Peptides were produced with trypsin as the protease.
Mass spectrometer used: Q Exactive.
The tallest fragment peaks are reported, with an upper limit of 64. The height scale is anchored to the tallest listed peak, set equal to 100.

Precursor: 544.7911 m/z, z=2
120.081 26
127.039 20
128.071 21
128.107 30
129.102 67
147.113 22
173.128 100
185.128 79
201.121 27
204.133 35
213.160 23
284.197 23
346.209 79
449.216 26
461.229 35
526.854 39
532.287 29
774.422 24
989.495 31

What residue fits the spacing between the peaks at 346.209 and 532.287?
A difference of 186.078 is observed; it matches tryptophan (W), residue mass 186.079.

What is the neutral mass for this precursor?
Multiplying (m/z − 1.00728) by 2 gives a neutral mass of 1087.568 Da.

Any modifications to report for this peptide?
No, nothing to report.

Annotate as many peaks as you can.
147.113 y1
204.133 y2
346.209 y4
532.287 y5
989.495 y9
201.121 b2
129.102 y1-H2O
173.128 a2

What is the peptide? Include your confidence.
VTDQLWAAGK
Confidence: 99%

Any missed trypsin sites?
Zero missed sites.